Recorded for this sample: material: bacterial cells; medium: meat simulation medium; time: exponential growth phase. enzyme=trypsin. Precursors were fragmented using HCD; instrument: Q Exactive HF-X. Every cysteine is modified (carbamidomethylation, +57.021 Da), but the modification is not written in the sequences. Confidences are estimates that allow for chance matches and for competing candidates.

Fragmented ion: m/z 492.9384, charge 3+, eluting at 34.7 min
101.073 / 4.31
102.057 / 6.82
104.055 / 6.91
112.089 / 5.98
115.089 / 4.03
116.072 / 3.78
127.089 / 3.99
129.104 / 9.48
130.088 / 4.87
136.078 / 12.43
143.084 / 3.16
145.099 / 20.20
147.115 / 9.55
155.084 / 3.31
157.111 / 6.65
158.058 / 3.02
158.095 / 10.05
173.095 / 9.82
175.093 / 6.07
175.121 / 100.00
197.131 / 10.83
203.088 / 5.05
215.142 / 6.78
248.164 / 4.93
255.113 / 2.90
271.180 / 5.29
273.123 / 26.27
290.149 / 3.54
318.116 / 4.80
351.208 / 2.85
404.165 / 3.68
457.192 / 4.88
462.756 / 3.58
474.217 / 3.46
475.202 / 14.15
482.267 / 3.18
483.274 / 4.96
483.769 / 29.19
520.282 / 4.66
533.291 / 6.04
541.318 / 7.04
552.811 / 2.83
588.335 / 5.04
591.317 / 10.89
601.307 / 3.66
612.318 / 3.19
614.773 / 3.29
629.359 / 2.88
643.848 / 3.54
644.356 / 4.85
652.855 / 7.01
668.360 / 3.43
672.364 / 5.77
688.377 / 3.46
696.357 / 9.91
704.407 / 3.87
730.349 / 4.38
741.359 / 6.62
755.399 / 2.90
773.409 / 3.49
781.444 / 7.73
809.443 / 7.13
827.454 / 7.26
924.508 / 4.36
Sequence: TAEASQQKLEMIK (probable)
Modifications: none; Elemental formula: C62H109N17O22S; Mass error: +18.9 ppm; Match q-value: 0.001; Stretches of unproven order: S5-L9, E10-I12
Explained peaks: 147.12 = y1; 520.28 = y4; 552.81 = y9(2+); 588.34 = y10(2+); 652.86 = y11(2+); 688.38 = y12(2+); 173.10 = b2; 129.10 = y1-18; 130.09 = y1-17; 643.85 = y11-18(2+); 155.08 = b2-18; 145.10 = a2; 101.07 = immonium Q; 102.06 = immonium E; 104.06 = immonium M
Apparently also in the isolation window: RIPSSMTIANGTTK, 3+, precursor 492.93. Ions: 248.16 = y2; 541.32 = b5; 591.32 = y6; 672.36 = b6; 704.41 = y7; 773.41 = b7